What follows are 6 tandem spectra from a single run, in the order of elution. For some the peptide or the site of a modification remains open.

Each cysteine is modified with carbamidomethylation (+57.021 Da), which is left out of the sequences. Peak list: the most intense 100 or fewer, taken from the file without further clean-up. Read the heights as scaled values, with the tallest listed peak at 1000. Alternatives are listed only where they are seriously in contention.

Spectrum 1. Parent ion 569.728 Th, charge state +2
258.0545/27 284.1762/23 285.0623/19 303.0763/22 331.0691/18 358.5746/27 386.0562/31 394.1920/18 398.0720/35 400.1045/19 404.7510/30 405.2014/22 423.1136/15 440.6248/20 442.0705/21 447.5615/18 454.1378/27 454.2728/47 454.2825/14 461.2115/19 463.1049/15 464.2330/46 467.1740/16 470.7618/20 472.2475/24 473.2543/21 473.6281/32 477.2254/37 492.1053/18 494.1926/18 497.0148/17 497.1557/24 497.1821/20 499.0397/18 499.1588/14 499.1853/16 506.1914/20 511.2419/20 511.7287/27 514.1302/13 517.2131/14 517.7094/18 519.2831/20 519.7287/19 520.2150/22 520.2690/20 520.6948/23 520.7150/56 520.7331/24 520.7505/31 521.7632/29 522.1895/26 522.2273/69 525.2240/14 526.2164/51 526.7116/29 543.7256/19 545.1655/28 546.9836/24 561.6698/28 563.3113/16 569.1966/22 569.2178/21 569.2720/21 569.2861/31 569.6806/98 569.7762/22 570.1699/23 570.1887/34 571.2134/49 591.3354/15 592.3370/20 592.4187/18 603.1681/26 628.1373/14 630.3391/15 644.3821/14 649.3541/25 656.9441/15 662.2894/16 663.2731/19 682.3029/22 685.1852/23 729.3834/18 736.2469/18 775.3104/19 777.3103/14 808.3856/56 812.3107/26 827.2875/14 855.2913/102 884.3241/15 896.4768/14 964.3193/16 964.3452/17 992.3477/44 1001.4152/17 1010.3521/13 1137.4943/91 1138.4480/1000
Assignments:
| m/z | ion |
|---|---|
| 284.1762 | y2 |
| 303.0763 | a2 |
| 331.0691 | b2 |
| 454.2728 | y4 |
| 463.1049 | a3 |
| 517.7094 | y8-NH3²⁺ |
| 520.7331 | p-H3PO4²⁺ |
| 526.2164 | y8²⁺ |
| 591.3354 | y5 |
| 685.1852 | b5 |
| 808.3856 | y7 |
| 827.2875 | a7 |
| 855.2913 | b7 |
| 992.3477 | b8 |
| 1138.4480 | p |
ID: SY(+79.97)CGHGIHK [90%]
Chemical formula: C45H68N15O16PS; Matched intensity: 41%

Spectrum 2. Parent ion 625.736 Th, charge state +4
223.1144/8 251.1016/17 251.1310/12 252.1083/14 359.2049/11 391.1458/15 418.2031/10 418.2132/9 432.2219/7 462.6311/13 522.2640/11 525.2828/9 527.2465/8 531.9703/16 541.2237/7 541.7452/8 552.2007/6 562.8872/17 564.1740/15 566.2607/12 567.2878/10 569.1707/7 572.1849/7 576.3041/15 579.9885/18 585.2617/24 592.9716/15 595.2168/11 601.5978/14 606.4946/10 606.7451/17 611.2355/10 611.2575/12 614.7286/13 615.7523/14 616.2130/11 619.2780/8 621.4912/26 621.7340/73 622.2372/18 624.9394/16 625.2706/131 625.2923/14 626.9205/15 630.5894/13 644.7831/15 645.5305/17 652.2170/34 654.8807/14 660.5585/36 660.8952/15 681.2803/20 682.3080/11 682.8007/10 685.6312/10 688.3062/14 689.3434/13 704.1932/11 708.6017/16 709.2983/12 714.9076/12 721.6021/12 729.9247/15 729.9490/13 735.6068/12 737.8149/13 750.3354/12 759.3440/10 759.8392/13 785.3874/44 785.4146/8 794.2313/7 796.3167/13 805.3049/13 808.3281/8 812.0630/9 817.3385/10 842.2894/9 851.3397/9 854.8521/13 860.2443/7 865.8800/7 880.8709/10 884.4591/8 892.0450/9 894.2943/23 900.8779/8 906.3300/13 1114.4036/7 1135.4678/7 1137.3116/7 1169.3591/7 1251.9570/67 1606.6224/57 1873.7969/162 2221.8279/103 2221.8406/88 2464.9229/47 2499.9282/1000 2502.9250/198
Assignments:
| m/z | ion |
|---|---|
| 251.1016 | a2 |
| 359.2049 | y3 |
| 522.2640 | y4 |
| 541.7452 | y9²⁺ |
| 569.1707 | b7²⁺ |
| 585.2617 | y10²⁺ |
| 619.2780 | y5-H2O |
| 621.4912 | p-NH3⁴⁺ |
| 644.7831 | y11-H2O²⁺ |
| 682.3080 | y12²⁺ |
| 894.2943 | b6 |
| 1137.3116 | b7 |
| 1606.6224 | y13 |
| 2221.8279 | y17 |
| 2499.9282 | p |
ID: DYTY(+79.97)RDY(+79.97)GHSSSRDDYPSR [50%]; else DY(+79.97)TYRDY(+79.97)GHSSSRDDYPSR [30%]; else DYT(+79.97)YRDY(+79.97)GHSSSRDDYPSR [5%]
The doubt is over which residue is modified.

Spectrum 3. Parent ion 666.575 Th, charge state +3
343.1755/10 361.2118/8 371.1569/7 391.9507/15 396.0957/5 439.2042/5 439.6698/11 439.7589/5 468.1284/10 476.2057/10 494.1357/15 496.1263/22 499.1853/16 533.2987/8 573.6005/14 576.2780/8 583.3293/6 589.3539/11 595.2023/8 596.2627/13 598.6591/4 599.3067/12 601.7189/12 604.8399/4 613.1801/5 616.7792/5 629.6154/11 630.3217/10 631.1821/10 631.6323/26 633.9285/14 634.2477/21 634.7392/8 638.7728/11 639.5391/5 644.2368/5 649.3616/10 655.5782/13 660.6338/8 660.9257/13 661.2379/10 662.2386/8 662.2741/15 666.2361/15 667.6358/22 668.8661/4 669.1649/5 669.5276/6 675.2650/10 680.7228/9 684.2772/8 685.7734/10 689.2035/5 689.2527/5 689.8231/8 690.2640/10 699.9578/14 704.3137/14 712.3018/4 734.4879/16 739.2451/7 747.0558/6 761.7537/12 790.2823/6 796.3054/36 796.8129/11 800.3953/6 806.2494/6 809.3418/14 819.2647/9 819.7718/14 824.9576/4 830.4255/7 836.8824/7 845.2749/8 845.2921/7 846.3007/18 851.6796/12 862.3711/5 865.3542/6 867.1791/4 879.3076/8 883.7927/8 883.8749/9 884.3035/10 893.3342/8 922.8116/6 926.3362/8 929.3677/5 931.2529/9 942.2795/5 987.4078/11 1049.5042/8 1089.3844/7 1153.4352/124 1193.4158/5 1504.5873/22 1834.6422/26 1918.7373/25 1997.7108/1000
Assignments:
| m/z | ion |
|---|---|
| 343.1755 | y3-H2O |
| 476.2057 | y4 |
| 494.1357 | b3 |
| 613.1801 | b4-H2O |
| 631.1821 | b4 |
| 633.9285 | p-H3PO4³⁺ |
| 634.7392 | y9²⁺ |
| 675.2650 | y10-H2O²⁺ |
| 684.2772 | y10²⁺ |
| 761.7537 | b10²⁺ |
| 796.3054 | y12²⁺ |
| 796.8129 | y12²⁺ isotope |
| 819.2647 | b11²⁺ |
| 819.7718 | b11²⁺ isotope |
| 845.2921 | b6 |
| 883.7927 | b12²⁺ |
| 1153.4352 | y8 |
| 1504.5873 | y11 |
| 1834.6422 | y13 |
| 1997.7108 | p |
ID: YY(+79.97)SHVDYRDY(+79.97)DEGR [55%]; else YY(+79.97)SHVDY(+79.97)RDYDEGR [25%]; else Y(+79.97)YSHVDYRDY(+79.97)DEGR [5%]
The doubt is over which residue is modified.

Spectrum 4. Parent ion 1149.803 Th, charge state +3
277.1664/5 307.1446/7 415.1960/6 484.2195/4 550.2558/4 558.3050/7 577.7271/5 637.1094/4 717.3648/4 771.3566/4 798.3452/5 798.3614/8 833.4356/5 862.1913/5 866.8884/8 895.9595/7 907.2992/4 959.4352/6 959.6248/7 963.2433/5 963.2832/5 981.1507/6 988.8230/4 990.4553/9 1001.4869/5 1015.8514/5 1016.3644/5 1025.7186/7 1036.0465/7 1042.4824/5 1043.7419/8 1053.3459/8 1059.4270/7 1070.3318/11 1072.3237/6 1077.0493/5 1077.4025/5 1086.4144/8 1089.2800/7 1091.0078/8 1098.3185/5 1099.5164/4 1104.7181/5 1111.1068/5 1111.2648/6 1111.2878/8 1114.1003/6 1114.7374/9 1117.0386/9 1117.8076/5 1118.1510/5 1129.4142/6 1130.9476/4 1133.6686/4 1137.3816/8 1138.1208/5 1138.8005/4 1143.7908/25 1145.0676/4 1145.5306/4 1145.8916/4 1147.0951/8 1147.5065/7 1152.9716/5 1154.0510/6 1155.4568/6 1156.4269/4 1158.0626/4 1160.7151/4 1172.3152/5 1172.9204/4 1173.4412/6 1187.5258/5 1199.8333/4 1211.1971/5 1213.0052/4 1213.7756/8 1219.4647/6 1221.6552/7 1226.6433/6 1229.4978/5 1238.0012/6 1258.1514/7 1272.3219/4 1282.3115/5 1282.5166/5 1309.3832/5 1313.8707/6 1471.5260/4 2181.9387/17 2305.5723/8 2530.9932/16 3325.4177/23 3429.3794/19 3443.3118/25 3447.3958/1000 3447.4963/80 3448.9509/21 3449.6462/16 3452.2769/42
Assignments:
| m/z | ion |
|---|---|
| 415.1960 | b3 |
| 484.2195 | b4-H3PO4 |
| 798.3452 | y15-H2O²⁺ |
| 907.2992 | b7-H2O |
| 1143.7908 | p-H2O³⁺ |
| 3447.3958 | p |
ID: REES(+79.97)PMDVDQPSPSAQDTQSIASDGT(+79.97)PQGEK [10%]; else REES(+79.97)PMDVDQPS(+79.97)PSAQDTQSIASDGTPQGEK [10%]; else REESPMDVDQPS(+79.97)PSAQDTQSIASDGT(+79.97)PQGEK [5%]; else REES(+79.97)PMDVDQPSPSAQDTQSIAS(+79.97)DGTPQGEK [5%]
The doubt is over which residue is modified.

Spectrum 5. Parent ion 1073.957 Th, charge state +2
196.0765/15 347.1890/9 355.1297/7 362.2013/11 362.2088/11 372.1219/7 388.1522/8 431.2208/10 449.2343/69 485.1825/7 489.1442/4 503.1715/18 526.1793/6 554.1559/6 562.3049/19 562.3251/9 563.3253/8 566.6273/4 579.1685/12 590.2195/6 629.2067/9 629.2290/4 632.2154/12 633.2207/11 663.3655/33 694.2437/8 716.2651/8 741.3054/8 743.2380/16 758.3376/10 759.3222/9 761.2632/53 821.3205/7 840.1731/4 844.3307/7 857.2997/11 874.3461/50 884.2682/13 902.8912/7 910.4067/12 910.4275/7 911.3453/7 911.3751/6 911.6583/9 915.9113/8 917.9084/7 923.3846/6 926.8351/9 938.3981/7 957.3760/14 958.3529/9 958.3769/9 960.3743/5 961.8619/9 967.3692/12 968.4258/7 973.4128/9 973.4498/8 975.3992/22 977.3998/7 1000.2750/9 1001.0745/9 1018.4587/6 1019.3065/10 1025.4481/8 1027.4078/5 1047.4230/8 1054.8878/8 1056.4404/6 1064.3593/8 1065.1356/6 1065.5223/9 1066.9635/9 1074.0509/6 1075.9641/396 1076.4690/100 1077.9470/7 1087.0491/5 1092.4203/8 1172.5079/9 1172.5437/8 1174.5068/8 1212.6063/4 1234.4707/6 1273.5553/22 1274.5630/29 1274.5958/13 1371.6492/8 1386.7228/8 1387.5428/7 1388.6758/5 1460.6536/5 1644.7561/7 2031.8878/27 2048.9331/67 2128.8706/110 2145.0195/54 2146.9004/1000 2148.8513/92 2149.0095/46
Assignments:
| m/z | ion |
|---|---|
| 362.2013 | y3 |
| 388.1522 | b4 |
| 431.2208 | y4-H2O |
| 449.2343 | y4 |
| 503.1715 | b5 |
| 562.3251 | y5 |
| 632.2154 | b6 |
| 663.3655 | y6 |
| 743.2380 | b7-H2O |
| 758.3376 | y13²⁺ |
| 761.2632 | b7 |
| 857.2997 | b8-NH3 |
| 874.3461 | b8 |
| 957.3760 | b9-H2O |
| 958.3529 | b9-NH3 |
| 958.3769 | b9-H2O isotope |
| 973.4128 | y17²⁺ |
| 975.3992 | b9 |
| 1172.5079 | y10 |
| 1273.5553 | y11 |
| 1274.5630 | y11 isotope |
| 1644.7561 | y14 |
| 2146.9004 | p |
ID: NSADDEELTNDS(+79.97)LTLSQSK [70%]; else NSADDEELT(+79.97)NDSLTLSQSK [15%]
The doubt is over which residue is modified.

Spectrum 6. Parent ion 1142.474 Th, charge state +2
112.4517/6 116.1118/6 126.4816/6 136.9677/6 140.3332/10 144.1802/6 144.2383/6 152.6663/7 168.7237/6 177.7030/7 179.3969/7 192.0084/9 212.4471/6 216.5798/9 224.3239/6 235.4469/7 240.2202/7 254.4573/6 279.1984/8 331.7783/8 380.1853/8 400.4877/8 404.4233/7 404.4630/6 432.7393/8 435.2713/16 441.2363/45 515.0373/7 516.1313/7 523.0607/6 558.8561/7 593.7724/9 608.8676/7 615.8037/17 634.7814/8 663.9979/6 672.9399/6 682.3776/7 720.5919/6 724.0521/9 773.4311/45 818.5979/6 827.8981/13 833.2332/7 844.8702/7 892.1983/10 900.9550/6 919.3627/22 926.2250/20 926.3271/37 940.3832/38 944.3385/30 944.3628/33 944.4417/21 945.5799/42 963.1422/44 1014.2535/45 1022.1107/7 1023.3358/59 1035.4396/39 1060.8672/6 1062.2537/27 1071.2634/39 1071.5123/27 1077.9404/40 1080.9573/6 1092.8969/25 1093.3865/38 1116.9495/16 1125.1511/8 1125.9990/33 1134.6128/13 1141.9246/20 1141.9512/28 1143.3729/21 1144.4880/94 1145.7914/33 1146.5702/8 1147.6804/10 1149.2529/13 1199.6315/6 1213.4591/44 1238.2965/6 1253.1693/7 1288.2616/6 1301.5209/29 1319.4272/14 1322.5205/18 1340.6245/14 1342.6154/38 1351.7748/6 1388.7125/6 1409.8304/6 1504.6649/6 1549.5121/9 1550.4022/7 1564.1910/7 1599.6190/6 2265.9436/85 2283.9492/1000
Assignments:
| m/z | ion |
|---|---|
| 435.2713 | y3 |
| 593.7724 | y9²⁺ |
| 926.3271 | b8-H2O |
| 944.3385 | b8 |
| 1071.5123 | y8 |
| 1077.9404 | y18²⁺ |
| 1213.4591 | b11 |
| 1340.6245 | y11 |
| 2283.9492 | p |
ID: ESEGLY(+79.97)GQPGDETYQDIFR [60%]

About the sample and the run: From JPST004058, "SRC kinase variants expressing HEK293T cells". Sample organism: Homo sapiens. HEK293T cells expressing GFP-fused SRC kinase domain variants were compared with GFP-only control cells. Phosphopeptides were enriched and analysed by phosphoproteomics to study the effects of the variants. Recorded for this sample: strain: HEK293T; material: cell lysate; extract: TiO2 phosphopeptide enrichment. Proteolysis: trypsin.